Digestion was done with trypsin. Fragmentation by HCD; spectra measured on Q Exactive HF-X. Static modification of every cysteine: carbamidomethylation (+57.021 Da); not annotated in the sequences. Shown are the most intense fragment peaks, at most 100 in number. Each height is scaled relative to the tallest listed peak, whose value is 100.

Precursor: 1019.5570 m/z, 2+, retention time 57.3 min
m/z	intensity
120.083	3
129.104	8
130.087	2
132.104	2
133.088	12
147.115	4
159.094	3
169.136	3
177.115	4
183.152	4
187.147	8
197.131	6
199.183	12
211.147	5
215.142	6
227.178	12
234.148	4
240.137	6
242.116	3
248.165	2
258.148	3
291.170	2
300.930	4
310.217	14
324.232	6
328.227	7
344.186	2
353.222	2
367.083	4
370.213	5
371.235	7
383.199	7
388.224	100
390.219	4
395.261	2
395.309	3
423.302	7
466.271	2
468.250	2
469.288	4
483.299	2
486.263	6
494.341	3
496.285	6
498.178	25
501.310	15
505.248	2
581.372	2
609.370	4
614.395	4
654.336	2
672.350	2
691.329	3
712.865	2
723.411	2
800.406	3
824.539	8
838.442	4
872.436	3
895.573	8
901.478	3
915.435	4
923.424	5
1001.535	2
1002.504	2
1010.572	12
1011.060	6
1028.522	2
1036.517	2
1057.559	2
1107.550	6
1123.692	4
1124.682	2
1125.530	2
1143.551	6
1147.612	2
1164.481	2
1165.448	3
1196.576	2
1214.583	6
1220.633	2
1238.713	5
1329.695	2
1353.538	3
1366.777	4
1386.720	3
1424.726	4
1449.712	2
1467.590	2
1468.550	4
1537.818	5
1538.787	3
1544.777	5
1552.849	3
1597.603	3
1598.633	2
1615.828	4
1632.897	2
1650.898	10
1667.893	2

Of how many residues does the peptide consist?
Peptide length = 18 residues.

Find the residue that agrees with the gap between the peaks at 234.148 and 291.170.
The gap amounts to 57.022; the matching residue is glycine (G) at residue mass 57.021.

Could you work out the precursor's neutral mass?
Applying (m/z − 1.00728) × 2 yields 2037.099 Da.

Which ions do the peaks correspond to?
y1 = 147.115, y2 = 234.148, y3 = 291.170, y4 = 388.224, y5 = 501.310, y6 = 614.395, y8 = 824.539, y9 = 895.573, y11 = 1123.692, y12 = 1238.713, y13 = 1366.777, y14 = 1552.849, y15 = 1667.893, b2 = 258.148, b3 = 371.235, b4 = 486.263, b5 = 672.350, b6 = 800.406, b7 = 915.435, b8 = 1028.522, b9 = 1143.551, b10 = 1214.583, b12 = 1424.726, b12^2 = 712.865, b13 = 1537.818, b14 = 1650.898, y1-H2O = 129.104, y1-NH3 = 130.087, y4-H2O = 370.213, y5-H2O = 483.299, b2-H2O = 240.137, b3-H2O = 353.222, b4-H2O = 468.250, b5-H2O = 654.336, b9-H2O = 1125.530, b10-H2O = 1196.576, b14-H2O = 1632.897, int. PI-CO = 183.152, int. PI = 211.147, int. PGS = 242.116, int. PII = 324.232, immonium W = 159.094

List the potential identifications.
EKLDWQDLDAPIIIPGSK (firm, 99%)
Further peaks fit a co-eluting peptide: IIFSENNIAISTLEDCAK, 2+, precursor 1019.53. Ions: b2 = 227.178, y8 = 923.424, y9 = 1036.517, y10 = 1107.550, y11 = 1220.633